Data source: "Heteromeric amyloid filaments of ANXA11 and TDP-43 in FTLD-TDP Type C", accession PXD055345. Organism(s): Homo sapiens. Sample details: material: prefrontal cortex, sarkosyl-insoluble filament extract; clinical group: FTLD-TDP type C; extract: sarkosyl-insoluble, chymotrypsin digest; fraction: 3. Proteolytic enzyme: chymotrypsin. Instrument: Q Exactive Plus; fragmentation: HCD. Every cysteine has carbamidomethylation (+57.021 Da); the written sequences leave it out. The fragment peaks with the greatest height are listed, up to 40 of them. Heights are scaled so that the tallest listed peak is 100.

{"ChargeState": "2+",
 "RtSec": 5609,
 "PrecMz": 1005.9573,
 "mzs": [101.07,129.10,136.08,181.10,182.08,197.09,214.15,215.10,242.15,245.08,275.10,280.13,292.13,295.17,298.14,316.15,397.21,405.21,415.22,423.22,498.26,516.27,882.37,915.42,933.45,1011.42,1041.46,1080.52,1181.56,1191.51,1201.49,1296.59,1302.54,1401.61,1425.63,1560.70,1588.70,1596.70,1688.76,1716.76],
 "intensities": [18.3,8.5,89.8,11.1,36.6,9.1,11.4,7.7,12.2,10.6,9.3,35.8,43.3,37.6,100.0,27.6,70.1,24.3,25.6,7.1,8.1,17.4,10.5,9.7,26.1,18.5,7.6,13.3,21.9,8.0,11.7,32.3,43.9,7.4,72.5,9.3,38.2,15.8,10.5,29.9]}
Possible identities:
1. (ac)-ATTVTCTRFTDEYQLY 0.99
PTMs: acetylation on the N-terminus
Elemental formula: C88H131N21O31S
Calculated monoisotopic mass: 2009.9041 Da
Mass error: -2.0 ppm
Matched intensity: 83%
Bond coverage: 12 of 15
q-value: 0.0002
Protein match: Calcium/calmodulin-dependent protein kinase type II subunit beta (CAMK2B, Q13554)
Annotation:
y1	182.08
y2	295.17
y3	423.22
y12	1596.70
b2	215.10
b3	316.15
b4	415.22
b5	516.27
b8	933.45
b9	1080.52
b10	1181.56
b11	1296.59
b12	1425.63
b13	1588.70
b14	1716.76
b15^2+	915.42
y3-H2O	405.21
b2-H2O	197.09
b3-H2O	298.14
b4-H2O	397.21
b5-H2O	498.26
a13	1560.70
a14	1688.76
QL-CO internal	214.15
QL internal	242.15
DE internal	245.08
YQ internal	292.13
immonium Q	101.07
immonium Y	136.08